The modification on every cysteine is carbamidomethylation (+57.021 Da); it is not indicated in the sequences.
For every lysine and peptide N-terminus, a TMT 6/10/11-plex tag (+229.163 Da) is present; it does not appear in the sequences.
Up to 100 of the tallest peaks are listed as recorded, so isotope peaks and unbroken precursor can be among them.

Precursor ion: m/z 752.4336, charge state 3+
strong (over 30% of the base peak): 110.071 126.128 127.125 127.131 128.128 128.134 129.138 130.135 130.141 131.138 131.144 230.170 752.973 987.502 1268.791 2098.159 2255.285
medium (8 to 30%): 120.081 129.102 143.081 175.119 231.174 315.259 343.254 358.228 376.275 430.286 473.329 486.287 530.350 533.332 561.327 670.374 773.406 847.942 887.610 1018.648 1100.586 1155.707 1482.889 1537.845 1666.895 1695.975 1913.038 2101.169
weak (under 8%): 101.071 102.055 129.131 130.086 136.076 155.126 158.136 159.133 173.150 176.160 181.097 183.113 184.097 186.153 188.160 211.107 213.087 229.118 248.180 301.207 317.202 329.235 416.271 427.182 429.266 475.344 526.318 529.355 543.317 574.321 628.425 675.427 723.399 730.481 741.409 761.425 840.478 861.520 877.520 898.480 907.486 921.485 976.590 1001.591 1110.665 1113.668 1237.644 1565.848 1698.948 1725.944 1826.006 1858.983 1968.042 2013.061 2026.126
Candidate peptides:
- ISMPDVDLHMKGPK: 99%
PTMs: only the fixed ones
Molecular formula: C92[13C]12H174N21[15N]3O26S2
Mass error: +0.2 ppm
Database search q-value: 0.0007
Precursor neutral mass: 2254.279 Da
Peak annotations: 376.275: y1, 473.329: y2, 530.350: y3, 887.610: y4, 1018.648: y5, 1155.707: y6, 1268.791: y7, 1482.889: y9, 1826.006: y12, 1913.038: y13, 343.254: b1, 430.286: b2, 561.327: b3, 773.406: b5, 987.502: b7, 1100.586: b8, 1237.644: b9, 1725.944: b11, 543.317: b3-H2O, 315.259: a1, 533.332: a3, 2255.285: p, 427.182: internal PDVD, 110.071: imm H, 230.170: cleaved tag, 126.128: reporter ion, 127.125: reporter ion, 127.131: reporter ion, 128.128: reporter ion, 128.134: reporter ion, 129.131: reporter ion, 129.138: reporter ion, 130.135: reporter ion, 130.141: reporter ion, 131.138: reporter ion, 131.144: reporter ion, 231.174: cleaved tag isotope

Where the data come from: The sample was prepared from Homo sapiens. Experimental condition: material: esophageal biopsy; multiplexed: Barrett's esophagus, paired adjacent normal and non-Barrett's control biopsies. The digestion used trypsin. The mass spectrometer was Q Exactive HF-X. Fragments with a clear isotope pattern were recalculated as singly charged ions.